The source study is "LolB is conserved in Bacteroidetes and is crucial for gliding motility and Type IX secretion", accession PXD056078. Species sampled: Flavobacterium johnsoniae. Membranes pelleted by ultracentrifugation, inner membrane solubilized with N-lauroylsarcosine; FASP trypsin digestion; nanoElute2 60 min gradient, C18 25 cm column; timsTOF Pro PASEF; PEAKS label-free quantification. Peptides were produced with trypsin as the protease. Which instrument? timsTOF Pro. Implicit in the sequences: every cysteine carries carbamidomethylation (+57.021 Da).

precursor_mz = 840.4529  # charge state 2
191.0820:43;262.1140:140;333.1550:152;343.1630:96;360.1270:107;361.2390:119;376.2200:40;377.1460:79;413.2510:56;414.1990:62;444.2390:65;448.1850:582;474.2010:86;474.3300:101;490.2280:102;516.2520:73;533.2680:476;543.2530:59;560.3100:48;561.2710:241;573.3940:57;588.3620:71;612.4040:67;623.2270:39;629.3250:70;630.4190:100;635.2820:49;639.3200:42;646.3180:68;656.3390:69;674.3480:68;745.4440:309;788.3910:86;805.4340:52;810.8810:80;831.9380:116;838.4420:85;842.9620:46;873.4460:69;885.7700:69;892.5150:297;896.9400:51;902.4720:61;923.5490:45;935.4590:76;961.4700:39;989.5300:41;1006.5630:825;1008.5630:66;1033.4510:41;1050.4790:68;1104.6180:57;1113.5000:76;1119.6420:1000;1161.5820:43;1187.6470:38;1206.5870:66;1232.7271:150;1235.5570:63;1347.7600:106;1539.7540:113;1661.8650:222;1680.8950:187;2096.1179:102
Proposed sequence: AFNDILNFDGVILTK [very strong, 99%]
Modified residues: none
Elemental formula: C78H122N18O23
Calculated mass: 1678.8930 Da
Share of listed intensity explained: 62%
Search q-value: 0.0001
From protein: Signal recognition particle protein (ffh, A0A1M5KVF0)
Location: 234-248
Species: Flavobacterium johnsoniae
Precursor neutral mass: 1678.891 Da
Fragment annotation: 1119.6420 (y(10)); 1006.5630 (y(9)); 448.1850 (b(4)); 745.4440 (y(7)); 892.5150 (y(8)); 561.2710 (b(5)); 333.1550 (b(3)); 1232.7271 (y(11)); 361.2390 (y(3)); 831.9380 (prec-17^2); 1347.7600 (y(12)); 490.2280 (FNDI internal); 474.3300 (y(4)); 630.4190 (y(6)); 343.1630 (NDI internal); 788.3910 (b(7)); 377.1460 (FND internal); 935.4590 (b(8)); 656.3390 (b(6)-18); 1050.4790 (b(9)); 674.3480 (b(6)); 612.4040 (y(6)-18); 1206.5870 (b(11)); 543.2530 (b(5)-18); 573.3940 (y(5)); 989.5300 (y(9)-17); 1033.4510 (b(9)-17)